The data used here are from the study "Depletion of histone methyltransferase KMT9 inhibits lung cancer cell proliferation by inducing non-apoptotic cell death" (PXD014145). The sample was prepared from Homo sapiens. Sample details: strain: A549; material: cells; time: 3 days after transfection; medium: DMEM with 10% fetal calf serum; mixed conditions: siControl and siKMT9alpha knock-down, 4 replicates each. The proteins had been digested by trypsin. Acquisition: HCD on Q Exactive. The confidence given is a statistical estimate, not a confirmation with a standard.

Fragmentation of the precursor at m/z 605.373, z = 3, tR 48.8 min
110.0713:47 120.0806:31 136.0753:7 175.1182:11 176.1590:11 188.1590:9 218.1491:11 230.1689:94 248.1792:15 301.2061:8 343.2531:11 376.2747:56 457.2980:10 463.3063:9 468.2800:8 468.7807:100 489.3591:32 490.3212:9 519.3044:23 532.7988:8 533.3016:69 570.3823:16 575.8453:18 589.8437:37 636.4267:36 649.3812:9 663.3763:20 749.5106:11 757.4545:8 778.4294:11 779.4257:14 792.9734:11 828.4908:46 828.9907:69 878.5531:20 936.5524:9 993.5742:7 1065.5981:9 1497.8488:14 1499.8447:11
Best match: [TMT6plex]-AK[TMT6plex]YDEIFLK[TMT6plex]
Assignment confidence: confident
Calculated mass: 1813.0958 Da; Share of listed intensity explained: 58%; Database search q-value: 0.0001; Neutral mass: 1813.097 Da; Residues whose order the peaks leave open: K2-Y3
Peaks accounted for: 376.2747 y_1 +K[TMT6plex]; 489.3591 y_2 +L; 636.4267 y_3 +F; 749.5106 y_4 +I; 878.5531 y_5 +E; 993.5742 y_6 +D; 757.4545 y_8^2 +K[TMT6plex]Y; 301.2061 b_1 +[TMT6plex]-A; 936.5524 b_4 +K[TMT6plex]YD; 468.7807 b_4^2; 1065.5981 b_5 +E; 533.3016 b_5^2; 589.8437 b_6^2 +I; 663.3763 b_7^2 +F; 120.0806 Imm-F; 136.0753 Imm-Y; 230.1689 tag ion